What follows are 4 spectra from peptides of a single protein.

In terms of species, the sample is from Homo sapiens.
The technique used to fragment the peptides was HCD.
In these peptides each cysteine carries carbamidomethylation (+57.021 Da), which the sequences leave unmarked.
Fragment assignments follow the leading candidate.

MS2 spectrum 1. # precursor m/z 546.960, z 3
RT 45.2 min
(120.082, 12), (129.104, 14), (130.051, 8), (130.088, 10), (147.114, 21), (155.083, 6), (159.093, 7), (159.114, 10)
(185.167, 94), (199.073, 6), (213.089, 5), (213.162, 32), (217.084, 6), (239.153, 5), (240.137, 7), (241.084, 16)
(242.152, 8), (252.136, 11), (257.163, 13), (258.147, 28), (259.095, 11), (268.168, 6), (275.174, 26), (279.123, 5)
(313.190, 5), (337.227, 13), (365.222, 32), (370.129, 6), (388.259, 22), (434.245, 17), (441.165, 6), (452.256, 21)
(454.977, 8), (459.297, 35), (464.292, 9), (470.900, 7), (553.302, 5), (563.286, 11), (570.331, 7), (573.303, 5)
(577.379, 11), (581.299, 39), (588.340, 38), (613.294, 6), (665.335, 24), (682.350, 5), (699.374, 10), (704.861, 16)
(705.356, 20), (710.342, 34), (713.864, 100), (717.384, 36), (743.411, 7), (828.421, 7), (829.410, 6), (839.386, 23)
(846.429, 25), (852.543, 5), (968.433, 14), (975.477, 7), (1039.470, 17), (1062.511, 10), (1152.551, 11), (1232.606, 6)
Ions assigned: 147.11 (y1 +K) | 275.17 (y2 +Q) | 388.26 (y3 +L) | 459.30 (y4 +A) | 588.34 (y5 +E) | 717.38 (y6 +E) | 846.43 (y7 +E) | 975.48 (y8 +E) | 1062.51 (y9 +S) | 1232.61 (y11 +GL) | 665.34 (y12++ +P) | 713.86 (y13++ +P) | 213.16 (b2 +VI) | 464.29 (b5 +PPG) | 577.38 (b6 +L) | 129.10 (y1-H2O) | 130.09 (y1-NH3) | 257.16 (y2-H2O) | 258.15 (y2-NH3) | 570.33 (y5-H2O) | 699.37 (y6-H2O) | 828.42 (y7-H2O) | 829.41 (y7-NH3) | 704.86 (y13-H2O++) | 705.36 (y13-NH3++) | 185.17 (a2) | 155.08 (int PG) | 199.07 (int SE-H2O) | 217.08 (int SE) | 241.08 (int EE-H2O) | 242.15 (int LQ) | 252.14 (int PPG) | 259.10 (int EE) | 268.17 (int PGL) | 313.19 (int ALQ) | 365.22 (int IPPG) | 452.26 (int PPGLS) | 581.30 (int PPGLSE)
Suggested sequence: VIPPGLSEEEEALQK
Confidence: 99%

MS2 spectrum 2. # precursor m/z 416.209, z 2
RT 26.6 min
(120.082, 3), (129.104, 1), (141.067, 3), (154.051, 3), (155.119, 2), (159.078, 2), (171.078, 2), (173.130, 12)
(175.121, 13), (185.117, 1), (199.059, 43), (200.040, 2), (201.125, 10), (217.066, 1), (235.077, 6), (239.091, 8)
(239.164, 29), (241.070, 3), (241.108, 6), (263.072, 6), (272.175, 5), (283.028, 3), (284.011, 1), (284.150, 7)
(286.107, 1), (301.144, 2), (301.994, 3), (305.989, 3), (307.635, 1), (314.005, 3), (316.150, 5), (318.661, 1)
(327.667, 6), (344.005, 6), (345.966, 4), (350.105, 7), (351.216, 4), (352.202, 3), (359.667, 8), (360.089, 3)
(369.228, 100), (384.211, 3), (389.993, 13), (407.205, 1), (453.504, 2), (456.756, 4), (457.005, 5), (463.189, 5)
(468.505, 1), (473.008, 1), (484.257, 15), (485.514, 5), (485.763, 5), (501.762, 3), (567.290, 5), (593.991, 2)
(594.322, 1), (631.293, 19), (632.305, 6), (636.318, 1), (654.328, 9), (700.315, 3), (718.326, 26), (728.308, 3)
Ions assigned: 175.12 (y1 +R) | 272.18 (y2 +P) | 369.23 (y3 +P) | 484.26 (y4 +D) | 631.29 (y5 +M[+15.9949]) | 316.15 (y5++) | 718.33 (y6 +S) | 359.67 (y6++) | 201.13 (b2 +LS) | 463.19 (b4 +M[+15.9949]D) | 351.22 (y3-H2O) | 352.20 (y3-NH3) | 567.29 (y5-CH4SO) | 284.15 (y5-CH4SO++) | 307.64 (y5-NH3++) | 654.33 (y6-CH4SO) | 700.32 (y6-H2O) | 327.67 (y6-CH4SO++) | 173.13 (a2) | 384.21 (precursor-CH4SO++) | 407.21 (precursor-H2O++) | 217.07 (int SM[+15.9949]-H2O) | 235.08 (int SM[+15.9949]) | 263.07 (int M[+15.9949]D) | 350.11 (int SM[+15.9949]D)
Suggested sequence: LSM[+15.9949]DPPR
Confidence: 99%

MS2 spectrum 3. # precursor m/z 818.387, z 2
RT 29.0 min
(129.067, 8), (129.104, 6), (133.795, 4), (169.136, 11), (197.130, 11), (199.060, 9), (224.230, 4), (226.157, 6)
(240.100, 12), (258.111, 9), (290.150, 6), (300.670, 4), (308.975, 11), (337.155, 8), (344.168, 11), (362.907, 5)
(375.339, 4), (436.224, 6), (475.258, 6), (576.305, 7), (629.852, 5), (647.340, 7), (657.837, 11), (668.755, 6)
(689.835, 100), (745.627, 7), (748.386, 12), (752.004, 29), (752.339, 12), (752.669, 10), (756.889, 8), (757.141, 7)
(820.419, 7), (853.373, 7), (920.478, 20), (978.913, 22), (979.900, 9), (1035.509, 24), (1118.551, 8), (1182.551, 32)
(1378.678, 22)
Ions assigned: 475.26 (y4) | 576.31 (y5 +T) | 647.34 (y6 +A) | 748.39 (y7 +T) | 920.48 (y9 +TA) | 1035.51 (y10 +D) | 1182.55 (y11 +M[+15.9949]) | 1378.68 (y13 +PV) | 689.84 (y13++) | 258.11 (b2 +EQ) | 129.10 (y1-H2O) | 1118.55 (y11-CH4SO) | 657.84 (y13-CH4SO++) | 240.10 (b2-H2O) | 337.16 (b3-H2O) | 436.22 (b4-H2O) | 169.14 (int PV-CO) | 197.13 (int PV) | 344.17 (int PVM[+15.9949])
Suggested sequence: EQPVM[+15.9949]DTATATEQAK
Confidence: 99%

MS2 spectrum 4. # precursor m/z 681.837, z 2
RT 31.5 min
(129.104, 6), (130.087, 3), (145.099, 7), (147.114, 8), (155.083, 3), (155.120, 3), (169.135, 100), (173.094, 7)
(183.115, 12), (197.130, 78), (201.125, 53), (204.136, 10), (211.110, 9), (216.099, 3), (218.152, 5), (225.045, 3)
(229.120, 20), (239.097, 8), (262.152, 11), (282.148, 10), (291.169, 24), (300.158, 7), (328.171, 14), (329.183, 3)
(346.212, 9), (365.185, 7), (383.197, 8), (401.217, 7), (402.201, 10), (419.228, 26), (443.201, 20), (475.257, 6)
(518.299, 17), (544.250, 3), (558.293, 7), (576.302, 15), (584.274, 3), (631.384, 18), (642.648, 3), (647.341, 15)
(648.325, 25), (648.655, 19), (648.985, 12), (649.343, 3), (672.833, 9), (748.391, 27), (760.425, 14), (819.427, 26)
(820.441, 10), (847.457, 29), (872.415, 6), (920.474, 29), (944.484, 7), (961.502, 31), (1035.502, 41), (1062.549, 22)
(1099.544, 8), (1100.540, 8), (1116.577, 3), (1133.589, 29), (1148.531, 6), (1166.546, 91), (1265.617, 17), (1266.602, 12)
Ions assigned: 147.11 (y1 +K) | 218.15 (y2 +A) | 346.21 (y3 +Q) | 475.26 (y4 +E) | 576.30 (y5 +T) | 647.34 (y6 +A) | 748.39 (y7 +T) | 819.43 (y8 +A) | 920.47 (y9 +T) | 1035.50 (y10 +D) | 1166.55 (y11 +M) | 1265.62 (y12 +V) | 197.13 (b2 +PV) | 328.17 (b3 +M) | 443.20 (b4 +D) | 544.25 (b5 +T) | 129.10 (y1-H2O) | 130.09 (y1-NH3) | 201.13 (y2-NH3) | 329.18 (y3-NH3) | 558.29 (y5-H2O) | 401.22 (y8-H2O++) | 1148.53 (y11-H2O) | 169.14 (a2) | 672.83 (precursor-H2O++) | 145.10 (int TA-CO) | 155.08 (int TA-H2O) | 173.09 (int TA)
Suggested sequence: PVMDTATATEQAK
Confidence: 99%

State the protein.
Negative elongation factor E (NELFE, P18615).

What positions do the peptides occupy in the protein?
VIPPGLSEEEEALQK (3-17), EQPVMDTATATEQAK (52-66), PVMDTATATEQAK (54-66), LSMDPPR (289-295).

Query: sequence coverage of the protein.
37 of 380 residues; coverage 10%.